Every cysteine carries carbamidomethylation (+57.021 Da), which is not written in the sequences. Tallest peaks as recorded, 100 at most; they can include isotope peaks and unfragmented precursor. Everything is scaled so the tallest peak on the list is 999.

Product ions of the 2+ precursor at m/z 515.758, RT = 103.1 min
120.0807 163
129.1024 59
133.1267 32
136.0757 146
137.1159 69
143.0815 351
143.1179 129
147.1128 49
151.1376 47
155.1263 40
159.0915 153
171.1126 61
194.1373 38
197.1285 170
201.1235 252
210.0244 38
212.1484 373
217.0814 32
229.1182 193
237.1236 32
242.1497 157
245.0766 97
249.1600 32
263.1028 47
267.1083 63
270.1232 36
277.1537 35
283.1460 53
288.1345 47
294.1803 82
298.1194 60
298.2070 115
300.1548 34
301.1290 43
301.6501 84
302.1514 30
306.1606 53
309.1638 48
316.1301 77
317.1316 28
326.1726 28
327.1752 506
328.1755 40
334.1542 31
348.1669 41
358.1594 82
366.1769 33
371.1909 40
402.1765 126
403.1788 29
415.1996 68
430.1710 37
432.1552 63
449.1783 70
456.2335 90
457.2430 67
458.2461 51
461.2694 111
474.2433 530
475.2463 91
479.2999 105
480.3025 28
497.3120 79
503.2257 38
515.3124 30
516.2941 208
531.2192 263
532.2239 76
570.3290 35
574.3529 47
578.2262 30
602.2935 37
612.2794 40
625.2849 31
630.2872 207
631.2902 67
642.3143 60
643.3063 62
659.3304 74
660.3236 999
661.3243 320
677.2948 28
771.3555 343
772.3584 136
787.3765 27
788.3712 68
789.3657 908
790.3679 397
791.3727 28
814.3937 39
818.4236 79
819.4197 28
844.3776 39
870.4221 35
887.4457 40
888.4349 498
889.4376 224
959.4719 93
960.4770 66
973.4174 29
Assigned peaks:
ion	m/z
y1 +K(+8.01)	155.1263
y2 +G	212.1484
y3 +D	327.1752
y4 +F	474.2433
y5 +W	660.3236
y6 +E	789.3657
y7 +V	888.4349
y8 +A	959.4719
b2 +AA	143.0815
b3 +V	242.1497
b4 +E	371.1909
y1-H2O	137.1159
y2-H2O	194.1373
y3-H2O	309.1638
y4-H2O	456.2335
y5-H2O	642.3143
y6-H2O	771.3555
y7-H2O	870.4221
internal-AV-CO	143.1179
internal-AV	171.1126
internal-VE-CO	201.1235
internal-VE	229.1182
internal-FD	263.1028
internal-EW-CO	288.1345
internal-EW-H2O	298.1194
internal-AVE	300.1548
internal-WF-CO	306.1606
internal-EW	316.1301
internal-WF	334.1542
internal-VEW	415.1996
internal-WFD	449.1783
internal-EWFD	578.2262
Imm-F	120.0807
Imm-W	159.0915
internal-EW M+1	317.1316
y3 M+1	328.1755
y4 M+1	475.2463
y5 M+1	661.3243
y6-H2O M+1	772.3584
y6 M+1	790.3679
y6 M+2	791.3727
y7 M+1	889.4376
y8 M+1	960.4770
First choice: AAVEWFDGK(+8.01) (confidence 0.99)
Mods: a heavy SILAC label on K9
Bond coverage: 8 of 8
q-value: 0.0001
Protein: RNA-binding protein EWS (EWSR1, Q01844)
Observed mass: 1029.501 Da

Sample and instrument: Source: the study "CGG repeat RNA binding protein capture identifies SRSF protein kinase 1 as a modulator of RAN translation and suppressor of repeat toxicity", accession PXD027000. The biological material was derived from Homo sapiens. Experimental condition: strain: HEK293T; material: cells; extract: FLAG pull-down of PP7-tagged RNA. Proteolysis was carried out with trypsin. Acquisition: HCD on Orbitrap Fusion.